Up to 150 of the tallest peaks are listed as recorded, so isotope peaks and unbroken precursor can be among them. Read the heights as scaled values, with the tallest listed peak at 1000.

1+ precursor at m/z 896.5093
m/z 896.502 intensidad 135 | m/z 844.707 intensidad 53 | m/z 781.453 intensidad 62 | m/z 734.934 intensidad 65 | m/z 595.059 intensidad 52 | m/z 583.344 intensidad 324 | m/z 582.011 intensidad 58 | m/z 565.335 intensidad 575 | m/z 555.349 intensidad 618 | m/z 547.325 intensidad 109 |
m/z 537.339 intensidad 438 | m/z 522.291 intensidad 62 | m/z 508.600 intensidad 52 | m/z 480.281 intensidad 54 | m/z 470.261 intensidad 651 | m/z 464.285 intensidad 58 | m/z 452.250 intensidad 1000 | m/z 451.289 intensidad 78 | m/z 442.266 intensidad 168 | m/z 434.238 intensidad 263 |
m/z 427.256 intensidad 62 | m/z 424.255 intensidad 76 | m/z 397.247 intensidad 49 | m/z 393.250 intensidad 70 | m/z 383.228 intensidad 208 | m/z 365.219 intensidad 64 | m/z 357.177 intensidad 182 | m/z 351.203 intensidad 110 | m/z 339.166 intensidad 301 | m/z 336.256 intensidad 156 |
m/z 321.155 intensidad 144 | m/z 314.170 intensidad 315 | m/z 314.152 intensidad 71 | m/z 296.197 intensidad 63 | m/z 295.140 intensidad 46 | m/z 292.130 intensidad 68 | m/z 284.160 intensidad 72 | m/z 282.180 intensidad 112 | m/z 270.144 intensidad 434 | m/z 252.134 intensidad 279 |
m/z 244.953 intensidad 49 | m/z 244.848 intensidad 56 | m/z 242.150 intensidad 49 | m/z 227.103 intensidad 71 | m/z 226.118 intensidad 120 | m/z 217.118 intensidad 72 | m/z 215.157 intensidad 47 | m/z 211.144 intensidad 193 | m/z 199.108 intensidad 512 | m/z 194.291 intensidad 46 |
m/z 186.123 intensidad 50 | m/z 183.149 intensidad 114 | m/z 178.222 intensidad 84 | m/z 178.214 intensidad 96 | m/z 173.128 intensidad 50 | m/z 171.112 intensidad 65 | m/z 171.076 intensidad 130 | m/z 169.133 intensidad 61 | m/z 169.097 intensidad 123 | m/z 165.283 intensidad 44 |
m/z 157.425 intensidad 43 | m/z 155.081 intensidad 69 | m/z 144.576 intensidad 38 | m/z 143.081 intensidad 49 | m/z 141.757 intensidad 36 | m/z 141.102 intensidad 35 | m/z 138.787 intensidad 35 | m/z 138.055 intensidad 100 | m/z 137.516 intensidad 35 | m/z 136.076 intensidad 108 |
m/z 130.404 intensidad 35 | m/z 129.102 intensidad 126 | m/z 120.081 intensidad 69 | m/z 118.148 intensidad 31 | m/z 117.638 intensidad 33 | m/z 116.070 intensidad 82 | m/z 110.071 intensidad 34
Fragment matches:
y1 116.070
a2 183.149
y2-H2O 199.108
b2 211.144
y2 217.118
int(PAT-H2O) 252.134
int(PAT) 270.144
b3 282.180
y3 314.170
int(PATS) 357.177
b4-H2O 365.219
b4 383.228
y4 427.256
a5 442.266
b5-H2O 452.250
b5 470.261
a6 555.349
b6-H2O 565.335
b6 583.344
precursor 896.502
Possible peptides:
#1 LPATSIPTP - 99%
PTMs: none | Chemical formula: C41H69N9O13 | Monoisotopic mass: 895.5015 Da | Mass error: +0.6 ppm | Explained intensity: 57% | Cleavages seen: 7 of 8 | Protein match: E3 SUMO-protein ligase RanBP2 (RANBP2, P49792) | Taxon: Homo sapiens | Order not fixed by the main ion series: L1-P2

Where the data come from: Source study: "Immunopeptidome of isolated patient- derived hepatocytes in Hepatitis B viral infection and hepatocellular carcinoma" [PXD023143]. The sample under study is from Homo sapiens. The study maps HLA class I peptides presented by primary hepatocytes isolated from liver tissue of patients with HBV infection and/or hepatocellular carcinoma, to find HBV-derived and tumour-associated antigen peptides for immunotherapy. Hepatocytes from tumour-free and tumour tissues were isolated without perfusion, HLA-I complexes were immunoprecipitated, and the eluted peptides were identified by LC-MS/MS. The analysis was done without digesting the sample with a protease. The instrument was Orbitrap Fusion Lumos, and the fragmentation method was HCD.